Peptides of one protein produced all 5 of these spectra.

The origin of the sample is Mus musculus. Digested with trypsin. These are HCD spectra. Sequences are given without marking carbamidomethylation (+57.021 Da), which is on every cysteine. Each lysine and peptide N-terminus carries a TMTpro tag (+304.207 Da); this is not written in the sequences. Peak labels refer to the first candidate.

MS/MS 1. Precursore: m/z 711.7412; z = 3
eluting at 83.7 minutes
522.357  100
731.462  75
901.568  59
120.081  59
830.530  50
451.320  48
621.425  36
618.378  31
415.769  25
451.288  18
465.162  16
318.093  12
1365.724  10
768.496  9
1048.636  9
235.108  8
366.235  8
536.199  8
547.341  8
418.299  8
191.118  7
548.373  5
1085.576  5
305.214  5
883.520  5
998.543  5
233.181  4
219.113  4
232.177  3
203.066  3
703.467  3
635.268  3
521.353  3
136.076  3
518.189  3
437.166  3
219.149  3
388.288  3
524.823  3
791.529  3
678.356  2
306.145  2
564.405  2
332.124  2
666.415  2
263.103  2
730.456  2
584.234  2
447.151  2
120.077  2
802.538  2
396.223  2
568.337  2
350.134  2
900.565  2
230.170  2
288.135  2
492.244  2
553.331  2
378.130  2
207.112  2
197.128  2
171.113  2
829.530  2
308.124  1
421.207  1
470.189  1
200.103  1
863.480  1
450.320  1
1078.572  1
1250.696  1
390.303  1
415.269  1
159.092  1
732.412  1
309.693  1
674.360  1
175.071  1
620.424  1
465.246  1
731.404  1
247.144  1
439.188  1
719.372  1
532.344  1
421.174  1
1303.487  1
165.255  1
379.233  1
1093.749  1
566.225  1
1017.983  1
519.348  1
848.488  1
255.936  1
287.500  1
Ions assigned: 451.32 y1; 522.36 y2; 621.43 y3; 768.50 y4; 883.52 y5; 998.54 y6; 1085.58 y7; 418.30 b1; 547.34 b2; 618.38 b3; 731.46 b4; 830.53 b5; 901.57 b6; 1048.64 b7; 1250.70 b9; 1365.72 b10; 390.30 a1; 519.35 a2; 703.47 a4; 802.54 a5; 171.11 internal VA; 175.07 internal SD-CO; 191.12 internal AF-CO; 203.07 internal SD; 207.11 internal FS-CO; 219.11 internal AF; 219.15 internal FV-CO; 235.11 internal FS; 247.14 internal FV; 263.10 internal DF; 288.14 internal AFS-H2O; 306.15 internal AFS; 318.09 internal SDD; 332.12 internal FSD-H2O; 350.13 internal FSD; 378.13 internal DDF; 421.17 internal AFSD; 465.16 internal FSDD; 120.08 imm. F; 305.21 cleaved tag
Top candidate: IEAIVAFSDDFVAK [99%]

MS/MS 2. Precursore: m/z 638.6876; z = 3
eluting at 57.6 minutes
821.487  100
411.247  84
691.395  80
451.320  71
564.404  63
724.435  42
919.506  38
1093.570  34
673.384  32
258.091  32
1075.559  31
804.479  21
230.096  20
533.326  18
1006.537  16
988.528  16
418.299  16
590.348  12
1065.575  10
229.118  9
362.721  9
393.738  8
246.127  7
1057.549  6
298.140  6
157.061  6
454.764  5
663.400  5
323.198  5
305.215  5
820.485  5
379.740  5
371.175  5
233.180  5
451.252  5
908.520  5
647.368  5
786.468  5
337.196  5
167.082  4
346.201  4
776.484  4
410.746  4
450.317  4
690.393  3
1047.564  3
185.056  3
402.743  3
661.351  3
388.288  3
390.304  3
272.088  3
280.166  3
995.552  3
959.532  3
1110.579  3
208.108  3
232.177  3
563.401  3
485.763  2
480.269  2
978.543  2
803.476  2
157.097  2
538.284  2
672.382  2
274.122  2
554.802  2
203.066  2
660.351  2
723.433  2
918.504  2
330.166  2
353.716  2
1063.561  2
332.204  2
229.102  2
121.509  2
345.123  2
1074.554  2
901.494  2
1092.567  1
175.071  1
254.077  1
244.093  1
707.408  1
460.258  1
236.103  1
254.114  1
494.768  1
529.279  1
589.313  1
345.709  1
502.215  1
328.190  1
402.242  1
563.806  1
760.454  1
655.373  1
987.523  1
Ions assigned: 451.32 y1; 564.40 y2; 724.44 y3; 362.72 y3^2; 821.49 y4; 411.25 y4^2; 908.52 y5; 454.76 y5^2; 995.55 y6; 1110.58 y7; 418.30 b1; 533.33 b2; 590.35 b3; 691.40 b4; 804.48 b5; 919.51 b6; 1006.54 b7; 1093.57 b8; 707.41 y3-NH3; 803.48 y4-H2O; 1092.57 y7-H2O; 673.38 b4-H2O; 786.47 b5-H2O; 901.49 b6-H2O; 988.53 b7-H2O; 1075.56 b8-H2O; 390.30 a1; 663.40 a4; 776.48 a5; 978.54 a7; 1065.58 a8; 157.06 internal SS-H2O; 175.07 internal SS; 185.06 internal DS-H2O; 203.07 internal DS; 229.12 internal ID; 230.10 internal PC-CO; 246.13 internal CL-CO; 258.09 internal PC; 274.12 internal CL; 330.17 internal TID; 345.12 internal SPC; 371.18 internal PCL; 305.22 cleaved tag
Top candidate: IDGTIDSSPCLK [99%]

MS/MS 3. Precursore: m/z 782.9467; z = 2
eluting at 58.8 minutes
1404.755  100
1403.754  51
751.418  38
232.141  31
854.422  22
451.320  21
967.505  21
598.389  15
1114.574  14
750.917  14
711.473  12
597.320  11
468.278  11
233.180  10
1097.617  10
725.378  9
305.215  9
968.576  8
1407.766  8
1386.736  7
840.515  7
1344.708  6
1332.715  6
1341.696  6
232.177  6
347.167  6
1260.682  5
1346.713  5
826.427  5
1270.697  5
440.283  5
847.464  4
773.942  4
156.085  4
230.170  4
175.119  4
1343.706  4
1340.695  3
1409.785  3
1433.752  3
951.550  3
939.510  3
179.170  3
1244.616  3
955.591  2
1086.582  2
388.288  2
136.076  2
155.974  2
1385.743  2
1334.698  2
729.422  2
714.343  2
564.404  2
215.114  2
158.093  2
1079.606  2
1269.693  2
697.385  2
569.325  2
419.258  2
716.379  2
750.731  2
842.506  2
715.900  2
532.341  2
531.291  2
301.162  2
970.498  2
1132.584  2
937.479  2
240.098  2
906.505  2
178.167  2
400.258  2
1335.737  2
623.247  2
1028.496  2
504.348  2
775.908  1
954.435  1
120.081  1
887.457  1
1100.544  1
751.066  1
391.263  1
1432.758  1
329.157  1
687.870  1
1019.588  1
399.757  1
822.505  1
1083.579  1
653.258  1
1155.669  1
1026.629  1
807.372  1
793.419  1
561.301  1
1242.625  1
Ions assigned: 451.32 y1; 598.39 y2; 711.47 y3; 840.52 y4; 968.58 y5; 1097.62 y6; 468.28 b1; 597.32 b2; 725.38 b3; 854.42 b4; 967.51 b5; 1114.57 b6; 822.51 y4-H2O; 951.55 y5-NH3; 1079.61 y6-H2O; 440.28 a1; 569.33 a2; 697.39 a3; 826.43 a4; 939.51 a5; 1086.58 a6; 773.94 p-H2O^2; 120.08 imm. F; 136.08 imm. Y; 305.22 cleaved tag
Top candidate: YEQELFK [99%]

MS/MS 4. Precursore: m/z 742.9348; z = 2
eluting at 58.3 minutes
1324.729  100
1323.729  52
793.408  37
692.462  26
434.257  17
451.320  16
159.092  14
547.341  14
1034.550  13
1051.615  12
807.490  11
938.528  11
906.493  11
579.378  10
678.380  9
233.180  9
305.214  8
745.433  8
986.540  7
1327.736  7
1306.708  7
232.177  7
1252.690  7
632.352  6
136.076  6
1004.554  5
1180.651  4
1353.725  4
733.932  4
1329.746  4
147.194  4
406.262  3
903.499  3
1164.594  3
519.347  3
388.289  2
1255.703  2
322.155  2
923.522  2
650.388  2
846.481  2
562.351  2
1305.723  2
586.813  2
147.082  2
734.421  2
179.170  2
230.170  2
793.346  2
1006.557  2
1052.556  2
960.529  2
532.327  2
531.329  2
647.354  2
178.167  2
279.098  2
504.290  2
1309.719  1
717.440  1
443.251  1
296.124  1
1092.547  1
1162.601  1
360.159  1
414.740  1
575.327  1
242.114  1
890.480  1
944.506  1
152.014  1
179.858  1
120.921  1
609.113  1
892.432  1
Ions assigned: 451.32 y1; 579.38 y2; 692.46 y3; 807.49 y4; 938.53 y5; 1051.62 y6; 434.26 b1; 547.34 b2; 678.38 b3; 793.41 b4; 906.49 b5; 1034.55 b6; 562.35 y2-NH3; 406.26 a1; 519.35 a2; 650.39 a3; 1006.56 a6; 733.93 p-H2O^2; 734.42 p-NH3^2; 360.16 internal LMD; 305.21 cleaved tag
Top candidate: ELMDLQK [99%]

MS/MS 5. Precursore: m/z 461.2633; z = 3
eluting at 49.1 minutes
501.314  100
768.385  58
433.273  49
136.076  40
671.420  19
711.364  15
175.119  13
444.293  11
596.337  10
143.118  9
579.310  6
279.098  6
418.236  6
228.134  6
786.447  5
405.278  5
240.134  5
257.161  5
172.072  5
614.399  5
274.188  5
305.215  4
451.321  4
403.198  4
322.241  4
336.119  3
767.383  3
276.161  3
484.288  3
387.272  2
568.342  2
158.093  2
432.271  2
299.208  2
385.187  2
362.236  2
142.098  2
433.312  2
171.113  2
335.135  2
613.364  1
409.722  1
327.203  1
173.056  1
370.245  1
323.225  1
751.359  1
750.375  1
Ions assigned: 175.12 y1; 274.19 y2; 387.27 y3; 444.29 y4; 501.31 y5; 614.40 y6; 671.42 y7; 786.45 y8; 433.27 b1; 596.34 b2; 711.36 b3; 768.39 b4; 158.09 y1-NH3; 257.16 y2-NH3; 370.25 y3-NH3; 484.29 y5-NH3; 579.31 b2-NH3; 750.38 b4-H2O; 751.36 b4-NH3; 405.28 a1; 568.34 a2; 143.12 internal GI-CO; 171.11 internal GI; 173.06 internal DG; 228.13 internal GIG; 279.10 internal YD; 327.20 internal GGLV; 336.12 internal YDG; 136.08 imm. Y; 305.22 cleaved tag
Top candidate: QYDGIGGLVR [99%]

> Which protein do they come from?
Ryanodine receptor 2 (Ryr2, E9Q401).